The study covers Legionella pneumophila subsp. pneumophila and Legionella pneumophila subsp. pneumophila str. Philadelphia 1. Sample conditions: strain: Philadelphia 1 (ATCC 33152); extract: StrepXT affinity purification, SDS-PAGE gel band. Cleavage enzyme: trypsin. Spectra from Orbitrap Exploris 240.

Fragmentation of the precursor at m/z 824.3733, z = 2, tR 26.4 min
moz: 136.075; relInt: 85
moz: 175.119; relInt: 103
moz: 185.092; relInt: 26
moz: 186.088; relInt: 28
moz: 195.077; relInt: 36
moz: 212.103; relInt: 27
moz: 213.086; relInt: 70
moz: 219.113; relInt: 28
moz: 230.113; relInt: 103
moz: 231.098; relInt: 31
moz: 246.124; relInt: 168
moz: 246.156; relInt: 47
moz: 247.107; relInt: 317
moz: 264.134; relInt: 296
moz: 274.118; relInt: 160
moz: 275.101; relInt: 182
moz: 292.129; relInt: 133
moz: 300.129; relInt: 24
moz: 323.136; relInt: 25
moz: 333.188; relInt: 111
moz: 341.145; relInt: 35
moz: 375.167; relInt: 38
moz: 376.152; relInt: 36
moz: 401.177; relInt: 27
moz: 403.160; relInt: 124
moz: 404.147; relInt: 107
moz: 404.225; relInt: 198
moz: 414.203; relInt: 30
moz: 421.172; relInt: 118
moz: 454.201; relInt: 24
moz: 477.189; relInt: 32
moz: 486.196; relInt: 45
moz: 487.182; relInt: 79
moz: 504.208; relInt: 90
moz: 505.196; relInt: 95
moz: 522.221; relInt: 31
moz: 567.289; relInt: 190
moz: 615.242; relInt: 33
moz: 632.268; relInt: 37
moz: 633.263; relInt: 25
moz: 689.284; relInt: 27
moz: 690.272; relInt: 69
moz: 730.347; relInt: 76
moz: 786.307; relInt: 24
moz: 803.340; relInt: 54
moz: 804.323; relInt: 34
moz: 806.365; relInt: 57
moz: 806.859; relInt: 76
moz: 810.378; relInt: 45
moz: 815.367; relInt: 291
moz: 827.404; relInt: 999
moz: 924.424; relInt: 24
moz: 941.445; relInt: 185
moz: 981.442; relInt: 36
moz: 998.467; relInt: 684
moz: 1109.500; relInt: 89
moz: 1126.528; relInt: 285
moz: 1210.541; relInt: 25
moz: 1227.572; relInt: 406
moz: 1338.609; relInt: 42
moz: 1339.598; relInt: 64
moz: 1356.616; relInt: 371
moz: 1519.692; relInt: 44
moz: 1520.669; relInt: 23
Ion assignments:
y1+ +R: 175.12
y2+ +A: 246.16
y3+ +S: 333.19
y4+ +A: 404.23
y5+ +Y: 567.29
y6+ +Y: 730.35
y7+ +P: 827.40
y7++: 414.20
y8+ +N: 941.45
y9+ +G: 998.47
y10+ +Q: 1126.53
y11+ +T: 1227.57
y12+ +E: 1356.62
y13+ +Y: 1519.69
b2+ +QY: 292.13
b3+ +E: 421.17
b4+ +T: 522.22
y7-NH3+: 810.38
y8-NH3+: 924.42
y9-NH3+: 981.44
y10-NH3+: 1109.50
y11-NH3+: 1210.54
y12-H2O+: 1338.61
y12-NH3+: 1339.60
b2-H2O+: 274.12
b2-NH3+: 275.10
b3-H2O+: 403.16
b3-NH3+: 404.15
b4-H2O+: 504.21
b4-NH3+: 505.20
b5-H2O+: 632.27
b6-H2O+: 689.28
b6-NH3+: 690.27
b7-H2O+: 803.34
b7-NH3+: 804.32
a2+: 264.13
parent-H2O++: 815.37
int. QG: 186.09
int. NP: 212.10
int. ET-H2O: 213.09
int. TQ: 230.11
int. ET: 231.10
int. QGN: 300.13
int. NPY: 375.17
int. TQGN: 401.18
immonium Y: 136.08
Possible sequences:
1) QYETQGNPYYASAR (confidence 99%)
Modified residues: none; Elemental formula: C72H102N20O25; Precursor error: -0.3 ppm; Explained intensity: 85%; Bond coverage: 13 of 13; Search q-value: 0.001; Observed mass: 1646.732 Da; Cleavage: one end was not made by the enzyme; Stretches of unproven order: none